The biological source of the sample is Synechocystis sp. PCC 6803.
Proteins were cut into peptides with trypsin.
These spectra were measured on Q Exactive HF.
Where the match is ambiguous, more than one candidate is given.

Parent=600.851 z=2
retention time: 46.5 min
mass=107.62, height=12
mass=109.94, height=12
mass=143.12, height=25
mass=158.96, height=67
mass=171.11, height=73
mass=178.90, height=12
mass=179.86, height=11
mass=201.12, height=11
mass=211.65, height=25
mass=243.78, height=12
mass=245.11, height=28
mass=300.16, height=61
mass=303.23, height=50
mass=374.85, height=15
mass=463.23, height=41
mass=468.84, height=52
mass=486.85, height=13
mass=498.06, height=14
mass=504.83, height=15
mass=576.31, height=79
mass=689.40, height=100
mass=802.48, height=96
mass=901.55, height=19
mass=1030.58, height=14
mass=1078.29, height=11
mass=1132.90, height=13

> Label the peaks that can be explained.
463.23 -> y4, 576.31 -> y5, 689.40 -> y6, 802.48 -> y7, 901.55 -> y8, 171.11 -> b2, 300.16 -> b3, 143.12 -> a2, 201.12 -> int LS

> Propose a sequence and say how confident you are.
VAEVLILSNSR
Confidence in the match: 99%

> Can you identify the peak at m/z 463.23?
The peak at m/z 463.23 is assigned to y4, which represents the last 4 residues (SNSR), charge 1+.

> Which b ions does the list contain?
b2 and b3.

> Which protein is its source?
Uncharacterized transporter sll0640 (sll0640, P72958), residues 328 to 338.

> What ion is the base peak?
m/z 689.40 corresponds to y6, i.e. the last 6 residues (ILSNSR), charge 1+.